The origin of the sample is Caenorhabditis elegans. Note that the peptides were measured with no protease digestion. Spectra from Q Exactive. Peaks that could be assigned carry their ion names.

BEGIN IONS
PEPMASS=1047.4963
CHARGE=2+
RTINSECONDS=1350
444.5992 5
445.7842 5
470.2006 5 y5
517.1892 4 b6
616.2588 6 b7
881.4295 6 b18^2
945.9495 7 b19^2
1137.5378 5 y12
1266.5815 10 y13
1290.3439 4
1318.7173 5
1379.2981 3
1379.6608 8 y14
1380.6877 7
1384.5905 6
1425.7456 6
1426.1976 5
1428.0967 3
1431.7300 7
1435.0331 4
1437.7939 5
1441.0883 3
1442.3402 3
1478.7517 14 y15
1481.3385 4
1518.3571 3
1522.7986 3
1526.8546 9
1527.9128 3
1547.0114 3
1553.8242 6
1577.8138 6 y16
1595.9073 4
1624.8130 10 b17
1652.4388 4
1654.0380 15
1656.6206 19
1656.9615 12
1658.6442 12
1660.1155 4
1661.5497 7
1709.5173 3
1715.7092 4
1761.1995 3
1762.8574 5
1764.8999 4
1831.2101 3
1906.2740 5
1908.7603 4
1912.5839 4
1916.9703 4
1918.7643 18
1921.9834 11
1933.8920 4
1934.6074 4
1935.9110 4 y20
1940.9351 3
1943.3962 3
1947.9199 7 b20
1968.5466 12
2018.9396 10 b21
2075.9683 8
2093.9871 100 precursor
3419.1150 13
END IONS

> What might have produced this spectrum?
1. SAGDADVVIEARSGPQAHEGAG [99%]

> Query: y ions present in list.
y5, y12, y13, y14, y15, y16 and y20.

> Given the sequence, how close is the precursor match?
Taking 1047.4960 as the calculated m/z, the error equals +0.3 ppm.

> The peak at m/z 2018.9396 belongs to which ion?
m/z 2018.9396 is due to b21, that is, the first 21 residues (SAGDADVVIEARSGPQAHEGA), charge 1+.

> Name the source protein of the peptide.
Neuropeptide-Like Protein (nlp-20, Q94233), residues 55 to 76.